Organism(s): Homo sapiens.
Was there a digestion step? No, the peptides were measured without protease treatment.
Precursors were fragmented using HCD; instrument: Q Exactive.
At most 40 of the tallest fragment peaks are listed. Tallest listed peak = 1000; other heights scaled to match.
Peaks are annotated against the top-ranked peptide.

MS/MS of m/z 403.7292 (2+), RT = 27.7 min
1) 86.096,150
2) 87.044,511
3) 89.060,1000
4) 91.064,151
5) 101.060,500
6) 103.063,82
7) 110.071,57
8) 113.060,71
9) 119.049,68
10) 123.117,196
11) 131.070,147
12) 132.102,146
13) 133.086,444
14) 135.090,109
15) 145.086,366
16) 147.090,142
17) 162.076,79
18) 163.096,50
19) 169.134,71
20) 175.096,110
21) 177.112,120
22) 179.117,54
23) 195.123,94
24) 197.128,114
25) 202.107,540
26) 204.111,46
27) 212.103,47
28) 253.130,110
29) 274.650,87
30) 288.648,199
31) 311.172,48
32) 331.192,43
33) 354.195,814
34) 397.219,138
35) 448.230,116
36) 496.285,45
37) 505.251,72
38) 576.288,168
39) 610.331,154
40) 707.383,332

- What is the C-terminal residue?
  Leucine or isoleucine (L/I)

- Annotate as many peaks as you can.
  132.102,y1+ +L
397.219,y4+ +HGA
496.285,y5+ +V
610.331,y6+ +N
707.383,y7+ +P
354.195,y7++
197.128,b2+ +VP
311.172,b3+ +N
179.117,b2-H2O+
169.134,a2+
448.230,internal-PNVH
505.251,internal-PNVHG
576.288,internal-PNVHGA
86.096,imm. L/I
110.071,imm. H

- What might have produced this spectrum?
  VPNVHGAL
Estimated probability: 0.90
Not ruled out: PVNHQVL (0.05)
The fragments do not clearly separate these candidates.